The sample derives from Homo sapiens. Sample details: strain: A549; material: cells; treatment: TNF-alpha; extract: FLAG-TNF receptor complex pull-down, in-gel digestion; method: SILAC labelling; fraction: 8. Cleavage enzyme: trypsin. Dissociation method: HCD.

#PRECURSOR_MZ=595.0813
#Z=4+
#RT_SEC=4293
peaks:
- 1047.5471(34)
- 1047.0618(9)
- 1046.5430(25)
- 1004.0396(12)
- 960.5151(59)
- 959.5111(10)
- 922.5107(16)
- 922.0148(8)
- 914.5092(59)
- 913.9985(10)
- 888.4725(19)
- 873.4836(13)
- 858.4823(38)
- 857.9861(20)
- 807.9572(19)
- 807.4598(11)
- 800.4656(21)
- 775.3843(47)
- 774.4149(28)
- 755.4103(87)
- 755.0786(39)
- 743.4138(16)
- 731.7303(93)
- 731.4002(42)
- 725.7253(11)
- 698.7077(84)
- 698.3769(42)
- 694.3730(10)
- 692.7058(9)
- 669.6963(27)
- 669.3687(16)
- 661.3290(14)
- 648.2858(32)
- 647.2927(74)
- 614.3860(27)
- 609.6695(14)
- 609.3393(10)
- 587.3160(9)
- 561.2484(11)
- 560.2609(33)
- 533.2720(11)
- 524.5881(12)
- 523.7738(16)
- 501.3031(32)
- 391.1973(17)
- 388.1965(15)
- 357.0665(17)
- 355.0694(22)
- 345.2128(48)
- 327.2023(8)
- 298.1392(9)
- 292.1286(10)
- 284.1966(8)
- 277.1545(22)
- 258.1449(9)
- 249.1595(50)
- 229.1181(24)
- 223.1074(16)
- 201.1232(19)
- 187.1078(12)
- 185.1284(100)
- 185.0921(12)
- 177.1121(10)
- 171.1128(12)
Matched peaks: 185.1284: b(2) | 731.7303: y(19)+++ isotope | 755.4103: y(20)+++ isotope | 698.7077: y(18)+++ isotope | 647.2927: y(5) | 960.5151: y(8) isotope | 775.3843: y(6) | 698.3769: y(18)+++ | 731.4002: y(19)+++ | 755.0786: y(20)+++ | 858.4823: y(15)++ isotope | 1047.5471: y(9) isotope | 560.2609: y(4) | 1046.5430: y(9) | 857.9861: y(15)++ | 807.9572: y(14)++ isotope | 888.4725: y(7) | 743.4138: y(13)++ | 922.5107: y(16)++ isotope | 669.3687: y(17)+++ | 523.7738: y(9)++ | 388.1965: y(6)++ | 873.4836: b(8)-H2O | 807.4598: y(14)++ | 959.5111: y(8) | 258.1449: AVS internal | 1047.0618: y(18)++ | 284.1966: b(3) | 922.0148: y(16)++ | 327.2023: VNL internal
Candidates, best first:
1. IAVSYQTKVNLLSAIKSPC(cam)QR with an M+1 precursor (confidence 80%)
Neutral mass: 2376.296 Da (M+1 peak)